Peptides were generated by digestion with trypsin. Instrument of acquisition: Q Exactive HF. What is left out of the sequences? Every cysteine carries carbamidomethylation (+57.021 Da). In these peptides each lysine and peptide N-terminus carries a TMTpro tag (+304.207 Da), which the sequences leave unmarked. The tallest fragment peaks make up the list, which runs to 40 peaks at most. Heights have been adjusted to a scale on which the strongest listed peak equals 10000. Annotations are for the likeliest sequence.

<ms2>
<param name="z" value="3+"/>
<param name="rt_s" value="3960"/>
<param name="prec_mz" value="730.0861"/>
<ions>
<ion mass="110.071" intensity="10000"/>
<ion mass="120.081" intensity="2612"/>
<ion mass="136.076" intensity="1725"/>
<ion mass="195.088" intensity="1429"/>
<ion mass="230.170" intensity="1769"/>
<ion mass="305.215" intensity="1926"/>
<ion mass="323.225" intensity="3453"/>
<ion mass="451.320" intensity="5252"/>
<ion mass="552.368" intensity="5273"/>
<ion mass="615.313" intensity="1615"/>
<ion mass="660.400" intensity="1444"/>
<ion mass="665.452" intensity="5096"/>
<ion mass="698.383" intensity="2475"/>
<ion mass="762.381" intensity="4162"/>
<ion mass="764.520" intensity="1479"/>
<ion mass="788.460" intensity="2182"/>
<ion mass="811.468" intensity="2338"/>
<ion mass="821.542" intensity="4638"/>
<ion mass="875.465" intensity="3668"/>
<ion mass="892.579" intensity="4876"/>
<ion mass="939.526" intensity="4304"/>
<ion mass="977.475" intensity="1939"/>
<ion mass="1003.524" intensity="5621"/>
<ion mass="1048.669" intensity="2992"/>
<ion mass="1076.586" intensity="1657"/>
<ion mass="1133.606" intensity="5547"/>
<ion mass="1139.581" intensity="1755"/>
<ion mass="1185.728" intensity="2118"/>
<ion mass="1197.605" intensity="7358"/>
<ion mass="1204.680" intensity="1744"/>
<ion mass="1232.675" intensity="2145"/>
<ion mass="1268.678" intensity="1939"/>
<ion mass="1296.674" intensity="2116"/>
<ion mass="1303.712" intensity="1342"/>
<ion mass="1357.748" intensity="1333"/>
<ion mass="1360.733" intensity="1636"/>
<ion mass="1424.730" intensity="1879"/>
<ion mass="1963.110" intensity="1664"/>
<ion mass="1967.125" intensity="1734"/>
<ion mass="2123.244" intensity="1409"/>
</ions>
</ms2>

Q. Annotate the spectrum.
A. 451.320: y1+ | 552.368: y2+ | 665.452: y3+ | 764.520: y4+ | 821.542: y5+ | 892.579: y6+ | 1048.669: y8+ | 1185.728: y9+ | 615.313: b2+ | 762.381: b3+ | 875.465: b4+ | 1003.524: b5+ | 1197.605: b7+ | 1296.674: b8+ | 1424.730: b10+ | 698.383: b3-CH4SO+ | 811.468: b4-CH4SO+ | 939.526: b5-CH4SO+ | 1076.586: b6-CH4SO+ | 1133.606: b7-CH4SO+ | 1232.675: b8-CH4SO+ | 1303.712: b9-CH4SO+ | 1360.733: b10-CH4SO+ | 1268.678: a8+ | 195.088: int. HG | 110.071: imm H | 120.081: imm F | 136.076: imm Y | 305.215: tag ion

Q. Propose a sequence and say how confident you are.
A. M[Oxidation]YFIQHGVAGVITK
Confidence in the match: near certain

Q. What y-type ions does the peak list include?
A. y1, y2, y3, y4, y5, y6, y8 and y9.

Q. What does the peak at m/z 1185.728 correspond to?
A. Ion: y9+. m/z: 1185.728. Corresponds to the last 9 residues (HGVAGVITK), charge 1+.

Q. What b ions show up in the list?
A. b2, b3, b4, b5, b7, b8 and b10.

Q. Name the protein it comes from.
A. Potassium/sodium hyperpolarization-activated cyclic nucleotide-gated channel 1 (Hcn1, Q9JKB0), residues 501 to 514.